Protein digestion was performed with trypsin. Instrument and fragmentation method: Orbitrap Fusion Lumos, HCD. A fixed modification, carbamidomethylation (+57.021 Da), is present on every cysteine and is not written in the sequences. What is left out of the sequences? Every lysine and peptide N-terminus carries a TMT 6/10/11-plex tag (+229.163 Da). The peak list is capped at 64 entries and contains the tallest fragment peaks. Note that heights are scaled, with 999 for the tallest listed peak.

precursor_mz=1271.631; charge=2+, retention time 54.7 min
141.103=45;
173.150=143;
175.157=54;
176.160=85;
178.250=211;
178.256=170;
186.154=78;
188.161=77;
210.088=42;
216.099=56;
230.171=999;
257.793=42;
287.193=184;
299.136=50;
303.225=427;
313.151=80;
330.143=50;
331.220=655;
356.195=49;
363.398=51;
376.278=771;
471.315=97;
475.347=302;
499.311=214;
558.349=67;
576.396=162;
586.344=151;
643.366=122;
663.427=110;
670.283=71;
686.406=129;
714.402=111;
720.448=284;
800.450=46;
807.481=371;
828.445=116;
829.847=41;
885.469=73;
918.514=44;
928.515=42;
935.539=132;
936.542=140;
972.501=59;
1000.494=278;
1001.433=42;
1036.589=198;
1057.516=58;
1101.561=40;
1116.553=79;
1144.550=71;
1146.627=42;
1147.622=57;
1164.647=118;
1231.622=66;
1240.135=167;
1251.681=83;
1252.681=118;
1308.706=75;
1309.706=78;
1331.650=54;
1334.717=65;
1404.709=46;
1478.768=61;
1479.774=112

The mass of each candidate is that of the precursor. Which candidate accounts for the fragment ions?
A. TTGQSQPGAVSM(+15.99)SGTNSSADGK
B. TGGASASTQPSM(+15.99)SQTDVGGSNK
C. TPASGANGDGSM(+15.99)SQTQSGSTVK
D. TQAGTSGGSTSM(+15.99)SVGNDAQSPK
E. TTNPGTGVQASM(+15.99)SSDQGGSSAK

Candidate C, TPASGANGDGSM(+15.99)SQTQSGSTVK. The number of matched b and y ions is 2 for A, 2 for B, 20 for C, 2 for D and 3 for E.

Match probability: 99%
Peaks accounted for: [(216.099, "int(SQ)"), (230.171, "cleaved tag"), (303.225, "a1"), (313.151, "int(PASG)"), (330.143, "int(SGAN)"), (331.220, "b1"), (376.278, "y1"), (471.315, "a3"), (475.347, "y2"), (499.311, "b3"), (558.349, "a4"), (576.396, "y3"), (586.344, "b4"), (643.366, "b5"), (663.427, "y4"), (686.406, "a6"), (714.402, "b6"), (720.448, "y5"), (800.450, "a7"), (807.481, "y6"), (828.445, "b7"), (885.469, "b8"), (918.514, "y7-NH3"), (935.539, "y7"), (936.542, "y7 isotope"), (972.501, "a9"), (1000.494, "b9"), (1036.589, "y8"), (1057.516, "b10"), (1116.553, "a11"), (1144.550, "b11"), (1146.627, "y9-H2O"), (1147.622, "y9-NH3"), (1164.647, "y9"), (1251.681, "y10"), (1252.681, "y10 isotope"), (1334.717, "y11-CH4SO"), (1478.768, "y13-CH4SO")]